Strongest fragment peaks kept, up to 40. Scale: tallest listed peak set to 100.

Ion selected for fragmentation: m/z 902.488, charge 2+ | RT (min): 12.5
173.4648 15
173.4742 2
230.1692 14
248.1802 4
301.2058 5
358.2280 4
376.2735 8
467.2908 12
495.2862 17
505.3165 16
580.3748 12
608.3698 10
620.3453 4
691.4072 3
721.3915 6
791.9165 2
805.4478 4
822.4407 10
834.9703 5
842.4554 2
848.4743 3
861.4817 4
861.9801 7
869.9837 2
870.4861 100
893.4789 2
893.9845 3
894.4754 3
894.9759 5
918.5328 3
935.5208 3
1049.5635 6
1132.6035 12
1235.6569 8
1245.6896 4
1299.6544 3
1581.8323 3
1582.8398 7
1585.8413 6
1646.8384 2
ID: (tmt)-AGHIM(ox)NITTDEK(tmt)
Estimated confidence: 0.99
Next best: none in contention
Mods: a TMT 6/10/11-plex tag on the N-terminus, oxidation on M5 and a TMT 6/10/11-plex tag on K12; Calculated mass: 1802.9602 Da; Intensity explained: 79%; Bonds covered: 11 of 11; Protein's organism: Chaetomium thermophilum
Matched peaks: 230.17 = tag ion, 301.21 = b1, 358.23 = b2, 376.27 = y1, 467.29 = a3, 495.29 = b3, 505.32 = y2, 580.37 = a4, 608.37 = b4, 620.35 = y3, 691.41 = b5-CH4SO, 721.39 = y4, 805.45 = b6-CH4SO, 822.44 = y5, 870.49 = precursor-CH4SO++, 893.48 = precursor-H2O++, 893.98 = precursor-H2O++ 13C, 918.53 = b7-CH4SO, 935.52 = y6, 1049.56 = y7, 1132.60 = y8-CH4SO, 1235.66 = b10-CH4SO, 1245.69 = y9-CH4SO, 1299.65 = b10

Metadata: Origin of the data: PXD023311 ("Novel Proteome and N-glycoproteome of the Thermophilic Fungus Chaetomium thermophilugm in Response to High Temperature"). Organism of origin: Thermochaetoides thermophila. Experimental condition: strain: CGMCC 3.17990; material: mycelium; medium: CCM medium; time: 3 days growth; temperature: 30, 50 and 55 °C mixed in one TMT set; fraction: 18. Digestion enzyme: trypsin. Data were collected with HCD fragmentation on Q Exactive Plus.